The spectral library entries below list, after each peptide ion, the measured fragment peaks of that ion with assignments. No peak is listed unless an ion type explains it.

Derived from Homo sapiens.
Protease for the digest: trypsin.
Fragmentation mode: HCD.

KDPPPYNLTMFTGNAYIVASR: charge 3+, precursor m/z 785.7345
120.081	53	immonium F
136.076	44	immonium Y
175.119	25	y1
221.129	11	int(FT-CO)
226.119	30	b2-H2O
231.113	9	int(FT-H2O)
244.130	19	b2
249.122	15	int(FT)
262.151	14	y2
273.119	11	int(TGN)
333.188	28	y3
341.185	14	b3
375.166	15	int(PYN)
432.257	54	y4
513.764	10	b9++
545.344	69	y5
569.275	10	int(PPPYN)
570.277	15	b10-H2O++
682.357	13	int(PPPYNL)
698.351	13	b6
703.340	19	b12++
708.405	89	y6
772.404	10	y14++
779.443	46	y7
812.396	31	b7
893.483	32	y8
925.478	20	b8
933.482	12	y9-NH3
950.507	100	y9
1008.516	27	b9-H2O
1026.526	29	b9
1034.529	14	y10-NH3
1051.555	76	y10
1157.570	28	b10
1181.601	13	y11-NH3
1198.627	52	y11
1304.637	11	b11
1329.659	27	y12
1430.704	9	y13
1431.720	11	y13 13C
Match confidence: 0.99

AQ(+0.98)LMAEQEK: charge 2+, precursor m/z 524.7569
129.103	8	y1-H2O
130.087	2	y1-NH3
147.114	5	y1
173.093	75	a2
183.077	2	b2-H2O
201.088	100	b2
203.086	1	int(MA)
215.139	4	int(Q(+0.98)L-CO)
217.138	18	int(LM-CO)
230.115	1	int(EQ-CO)
240.099	2	int(EQ-H2O)
243.135	2	int(Q(+0.98)L)
245.133	10	int(LM)
258.110	6	int(EQ)
258.145	7	y2-H2O
276.156	8	y2
286.177	4	a3
314.172	31	b3
316.173	1	int(LMA)
329.146	7	int(AEQ)
332.130	4	int(MAE)
368.172	1	y6++
386.205	10	y3-H2O
387.188	11	y3-NH3
404.216	13	y3
424.717	4	y7++
458.189	3	int(AEQE)
460.189	3	int(MAEQ)
515.247	10	y4-H2O
533.260	22	y4
587.272	1	y5-NH3
604.297	92	y5
717.329	1	y6-H2O
735.337	94	y6
830.415	1	y7-H2O
831.402	1	y7-NH3
848.421	91	y7
959.449	4	y8-H2O
Match confidence: 0.99

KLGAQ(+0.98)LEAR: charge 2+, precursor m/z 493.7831
175.120	6	y1
214.193	2	a2
224.177	4	b2-H2O
225.161	4	b2-NH3
242.188	6	b2
246.157	24	y2
258.110	2	int(GAQ(+0.98))
371.195	2	int(LGAQ(+0.98))
375.201	2	y3
484.786	3	p-H2O++
485.275	12	p-NH3++
488.285	8	y4
617.327	8	y5
688.362	7	y6
727.378	2	y7-H2O
741.415	5	b7
745.387	100	y7
858.472	62	y8
Match confidence: 0.90

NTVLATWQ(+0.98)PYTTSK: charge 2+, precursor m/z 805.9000
216.098	57	b2
297.155	46	b3-H2O
315.164	39	b3
335.191	11	y3
428.246	12	b4
600.330	12	b6
696.355	100	y6
825.397	34	y7
1011.469	41	y8
1112.521	50	y9
1183.553	73	y10
1296.645	70	y11
Match confidence: 0.90

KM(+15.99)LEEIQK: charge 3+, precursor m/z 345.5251
129.103	55	y1-H2O
130.087	20	y1-NH3
147.114	37	y1
194.632	8	y3++
195.114	19	b3++
212.140	47	b2-CH4SO
215.140	10	int(LE-CO)
225.124	13	int(LE-H2O)
233.133	7	int(M(+15.99)L-CO)
242.151	21	int(IQ)
243.134	5	int(LE)
257.162	47	y2-H2O
258.146	100	y2-NH3
259.114	10	b2-NH3
261.128	13	int(M(+15.99)L)
275.172	38	y2
276.139	42	b2
325.224	23	b3-CH4SO
361.228	11	a3
371.211	7	b3-H2O
372.197	11	b3-NH3
388.257	50	y3
389.221	65	b3
390.170	7	int(M(+15.99)LE)
454.269	10	b4-CH4SO
499.290	31	y4-H2O
500.255	7	b4-H2O
501.241	7	b4-NH3
517.299	42	y4
583.309	9	b5-CH4SO
628.332	21	y5-H2O
629.301	16	b5-H2O
646.342	5	y5
647.309	24	b5
Match confidence: 0.99

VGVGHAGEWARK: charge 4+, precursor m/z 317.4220
110.071	14	immonium H
129.102	100	a2
147.112	3	y1
157.097	14	b2
159.091	24	immonium W
167.092	23	int(GH-CO)
181.108	3	int(HA-CO)
195.087	71	int(GH)
209.103	6	int(HA)
266.124	20	int(GHA)
272.154	6	y4-NH3++
280.668	10	y4++
303.212	6	y2
323.145	4	int(GHAG)
336.184	6	y5-H2O++
337.841	18	y9+++
351.177	3	int(GVGH)
357.222	3	y3-NH3
370.864	9	y10+++
373.699	6	y6++
374.249	34	y3
389.870	8	y11+++
409.218	14	y7++
432.234	8	b5-H2O
477.747	17	y8++
497.253	8	y9-H2O++
506.258	70	y9++
560.329	29	y4
689.335	21	b8-H2O
728.385	4	y6-H2O
746.392	38	y6
799.415	5	y7-H2O
800.407	5	y7-NH3
817.428	64	y7
Match confidence: 0.99